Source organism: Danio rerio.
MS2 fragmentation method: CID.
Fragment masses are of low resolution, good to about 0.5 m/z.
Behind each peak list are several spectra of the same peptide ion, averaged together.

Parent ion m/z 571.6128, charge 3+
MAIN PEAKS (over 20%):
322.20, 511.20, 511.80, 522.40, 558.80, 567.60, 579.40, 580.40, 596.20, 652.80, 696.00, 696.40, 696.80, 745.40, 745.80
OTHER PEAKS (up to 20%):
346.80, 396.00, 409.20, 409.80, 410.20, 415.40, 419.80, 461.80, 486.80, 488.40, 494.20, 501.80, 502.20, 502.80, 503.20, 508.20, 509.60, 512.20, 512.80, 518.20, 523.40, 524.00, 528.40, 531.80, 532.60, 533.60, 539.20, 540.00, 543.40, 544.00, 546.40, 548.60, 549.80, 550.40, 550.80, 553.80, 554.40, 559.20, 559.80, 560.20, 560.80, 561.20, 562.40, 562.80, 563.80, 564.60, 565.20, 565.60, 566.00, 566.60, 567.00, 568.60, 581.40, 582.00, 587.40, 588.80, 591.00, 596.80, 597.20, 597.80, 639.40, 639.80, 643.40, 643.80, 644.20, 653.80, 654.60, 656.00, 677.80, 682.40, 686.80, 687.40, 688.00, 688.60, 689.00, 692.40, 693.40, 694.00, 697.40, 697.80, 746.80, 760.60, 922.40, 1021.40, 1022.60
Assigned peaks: 322.20 (y_2), 409.20 (y_3), 522.40 (y_4), 579.40 (y_5), 692.40 (y_6), 553.80 (y_10 2+), 922.40 (b_8), 461.80 (b_8 2+), 1021.40 (b_9), 511.20 (b_9 2+), 567.60 (b_10 2+), 596.20 (b_11 2+), 652.80 (b_12 2+), 696.40 (b_13 2+), 558.80 (b_10-H2O 2+), 587.40 (b_11-H2O 2+), 580.40 (y_5 iso1), 1022.60 (b_9 iso1)
Suggested sequence: YGRDDDAEVLGISFR
How sure: 0.99
Not ruled out: none
Monoisotopic mass: 1711.8166 Da
Backbone bonds with an ion: 7 of 14